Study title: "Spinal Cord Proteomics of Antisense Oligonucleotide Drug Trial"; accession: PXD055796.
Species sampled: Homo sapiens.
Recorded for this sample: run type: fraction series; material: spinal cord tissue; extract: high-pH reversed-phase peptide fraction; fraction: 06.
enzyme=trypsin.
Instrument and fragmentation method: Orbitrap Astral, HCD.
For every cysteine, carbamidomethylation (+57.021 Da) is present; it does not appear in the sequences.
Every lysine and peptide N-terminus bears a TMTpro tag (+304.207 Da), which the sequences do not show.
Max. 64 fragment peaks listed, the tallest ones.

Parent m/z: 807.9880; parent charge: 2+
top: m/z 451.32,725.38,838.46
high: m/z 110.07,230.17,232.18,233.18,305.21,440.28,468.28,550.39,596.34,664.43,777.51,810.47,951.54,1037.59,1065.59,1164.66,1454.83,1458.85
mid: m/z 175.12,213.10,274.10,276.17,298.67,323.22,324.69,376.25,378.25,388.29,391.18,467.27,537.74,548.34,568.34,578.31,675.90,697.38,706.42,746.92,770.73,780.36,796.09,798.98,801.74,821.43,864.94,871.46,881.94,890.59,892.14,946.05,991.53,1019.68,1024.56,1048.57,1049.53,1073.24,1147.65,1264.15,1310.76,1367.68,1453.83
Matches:
1. TLDFGLNVK [very likely]
Precursor mass error: -1.4 ppm | Bond coverage: 4 of 8 | From protein: LIM domain kinase 2 (LIMK2, P53671) | Position in protein: 553-561 | Protein's organism: Homo sapiens | Precursor neutral mass: 1613.961 Da
Marked peaks: [(305.21, "tag ion"), (451.32, "y1"), (550.39, "y2"), (664.43, "y3"), (777.51, "y4"), (798.98, "p-H2O++"), (810.47, "a5"), (838.46, "b5"), (951.54, "b6"), (1037.59, "a7"), (1065.59, "b7"), (1164.66, "b8")]